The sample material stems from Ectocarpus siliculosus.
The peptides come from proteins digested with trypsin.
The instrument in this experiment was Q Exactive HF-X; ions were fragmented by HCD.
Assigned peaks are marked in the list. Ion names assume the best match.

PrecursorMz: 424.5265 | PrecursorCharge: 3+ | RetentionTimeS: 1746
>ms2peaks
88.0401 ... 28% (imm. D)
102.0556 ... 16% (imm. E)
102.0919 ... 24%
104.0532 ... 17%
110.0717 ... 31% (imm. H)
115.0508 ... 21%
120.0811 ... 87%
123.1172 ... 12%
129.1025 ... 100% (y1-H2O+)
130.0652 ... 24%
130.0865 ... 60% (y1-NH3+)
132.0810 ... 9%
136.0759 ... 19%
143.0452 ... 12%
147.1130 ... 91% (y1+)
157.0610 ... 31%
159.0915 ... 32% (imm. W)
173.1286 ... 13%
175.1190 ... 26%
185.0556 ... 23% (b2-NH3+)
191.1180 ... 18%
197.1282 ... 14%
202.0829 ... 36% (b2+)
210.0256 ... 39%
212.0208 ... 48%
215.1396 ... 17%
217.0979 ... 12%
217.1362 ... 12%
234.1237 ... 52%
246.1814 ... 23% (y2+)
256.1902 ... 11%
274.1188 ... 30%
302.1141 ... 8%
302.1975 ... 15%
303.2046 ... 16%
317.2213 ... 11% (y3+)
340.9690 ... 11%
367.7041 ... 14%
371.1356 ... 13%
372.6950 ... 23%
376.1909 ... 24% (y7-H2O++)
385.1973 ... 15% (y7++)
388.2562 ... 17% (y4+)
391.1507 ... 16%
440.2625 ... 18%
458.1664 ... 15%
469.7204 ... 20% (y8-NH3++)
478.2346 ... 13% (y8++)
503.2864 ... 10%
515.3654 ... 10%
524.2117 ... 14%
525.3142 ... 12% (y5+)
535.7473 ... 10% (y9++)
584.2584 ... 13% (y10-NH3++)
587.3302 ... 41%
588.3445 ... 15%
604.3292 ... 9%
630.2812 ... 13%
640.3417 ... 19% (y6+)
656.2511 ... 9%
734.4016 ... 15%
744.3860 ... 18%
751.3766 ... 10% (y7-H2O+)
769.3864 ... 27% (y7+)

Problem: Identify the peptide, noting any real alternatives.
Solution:
* SNDWEDHAAVK (prob. 0.99)

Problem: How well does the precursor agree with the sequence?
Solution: The theoretical m/z is 424.5266, which gives an error of -0.1 ppm.